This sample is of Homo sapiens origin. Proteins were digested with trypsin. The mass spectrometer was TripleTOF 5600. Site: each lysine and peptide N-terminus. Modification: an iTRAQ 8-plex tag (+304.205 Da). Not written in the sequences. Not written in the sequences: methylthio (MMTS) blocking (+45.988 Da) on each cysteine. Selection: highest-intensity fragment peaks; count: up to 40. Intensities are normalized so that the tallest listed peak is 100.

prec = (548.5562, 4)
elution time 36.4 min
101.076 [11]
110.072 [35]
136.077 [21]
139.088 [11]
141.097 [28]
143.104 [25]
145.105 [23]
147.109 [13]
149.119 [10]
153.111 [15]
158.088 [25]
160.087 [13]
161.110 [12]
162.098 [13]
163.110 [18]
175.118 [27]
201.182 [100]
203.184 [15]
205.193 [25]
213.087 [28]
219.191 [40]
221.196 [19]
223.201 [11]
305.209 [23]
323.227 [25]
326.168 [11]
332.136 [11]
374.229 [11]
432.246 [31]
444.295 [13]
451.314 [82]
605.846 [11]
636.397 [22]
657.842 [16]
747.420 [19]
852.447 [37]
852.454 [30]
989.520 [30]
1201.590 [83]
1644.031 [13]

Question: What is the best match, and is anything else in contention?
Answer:
  FREDHPDLIQNAK [0.99]

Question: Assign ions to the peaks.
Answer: 1201.590 b7; 451.314 y1; 110.072 Imm-H; 989.520 b5; 852.454 b4; 636.397 y3; 747.420 y4-17; 657.842 b8^2

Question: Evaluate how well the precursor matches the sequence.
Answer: m/z calculated: 548.5574. Resulting error: -2.3 ppm.

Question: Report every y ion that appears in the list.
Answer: y1 and y3.